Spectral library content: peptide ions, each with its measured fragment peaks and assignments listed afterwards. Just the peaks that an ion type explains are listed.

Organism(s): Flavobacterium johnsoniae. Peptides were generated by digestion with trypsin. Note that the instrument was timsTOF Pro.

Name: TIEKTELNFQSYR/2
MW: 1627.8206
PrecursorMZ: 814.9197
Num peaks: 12
344.182 2 b3+
553.271 2 y4+
573.322 2 b5+
702.366 2 b6+
805.917 1 precursor-H2O++
927.465 2 y7+
929.486 1 b8+
1056.507 5 y8+
1157.555 8 y9+
1285.653 8 y10+
1414.694 13 y11+
1628.826 100 precursor+
Probability correct: 0.99